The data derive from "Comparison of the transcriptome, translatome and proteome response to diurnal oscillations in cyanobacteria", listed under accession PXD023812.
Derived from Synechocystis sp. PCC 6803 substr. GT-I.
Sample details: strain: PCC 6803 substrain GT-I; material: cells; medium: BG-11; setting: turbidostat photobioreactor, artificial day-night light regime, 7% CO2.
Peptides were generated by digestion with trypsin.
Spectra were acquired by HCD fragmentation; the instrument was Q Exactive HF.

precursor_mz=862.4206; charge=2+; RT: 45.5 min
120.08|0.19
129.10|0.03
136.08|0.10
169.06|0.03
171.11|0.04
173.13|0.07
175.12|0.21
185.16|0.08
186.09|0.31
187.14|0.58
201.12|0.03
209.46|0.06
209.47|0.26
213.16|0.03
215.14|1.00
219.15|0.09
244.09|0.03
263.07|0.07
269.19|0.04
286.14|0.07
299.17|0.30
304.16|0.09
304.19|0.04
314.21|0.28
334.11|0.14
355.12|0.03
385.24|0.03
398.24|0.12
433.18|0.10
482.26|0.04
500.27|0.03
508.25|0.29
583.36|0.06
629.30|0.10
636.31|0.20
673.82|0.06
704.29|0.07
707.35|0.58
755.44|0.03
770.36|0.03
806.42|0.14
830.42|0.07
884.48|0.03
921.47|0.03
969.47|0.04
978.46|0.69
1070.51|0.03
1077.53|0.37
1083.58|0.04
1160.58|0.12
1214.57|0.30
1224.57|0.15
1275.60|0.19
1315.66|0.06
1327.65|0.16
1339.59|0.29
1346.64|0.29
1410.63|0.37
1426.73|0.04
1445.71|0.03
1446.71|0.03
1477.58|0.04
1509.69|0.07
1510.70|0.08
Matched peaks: 120.08: imm. F | 171.11: VA internal | 175.12: y1 | 185.16: LV-CO internal | 186.09: QG internal | 187.14: a2 | 213.16: LV internal | 215.14: b2 | 263.07: N(deam)M(ox) internal | 286.14: VAN(deam) internal | 299.17: VAQ internal | 304.16: y2 | 314.21: b3 | 334.11: AN(deam)M(ox) internal | 385.24: b4 | 433.18: VAN(deam)M(ox) internal | 482.26: b5-H2O | 500.27: b5 | 508.25: y4 | 629.30: b6-H2O | 636.31: y5 | 707.35: y6 | 806.42: y7 | 830.42: p-CH4SO++ | 978.46: y9 | 1070.51: b11-H2O | 1077.53: y10 | 1160.58: y11-CH4SO | 1224.57: y11 | 1275.60: y12-CH4SO | 1339.59: y12 | 1346.64: y13-CH4SO | 1410.63: y13 | 1445.71: y14-CH4SO | 1446.71: y14-CH4SO 13C | 1509.69: y14 | 1510.70: y14 13C
Best match: TLVAN(deam)M(ox)VDGVAQGFER (99%)
Modifications: deamidation on N5 and oxidation on M6
Precursor error: +1.1 ppm
Matched intensity: 80%
Source protein: Large ribosomal subunit protein uL6 (rplF, P73306)
Location: 70-85
Residues whose order the peaks leave open: T1-L2, D8-G9, G13-F14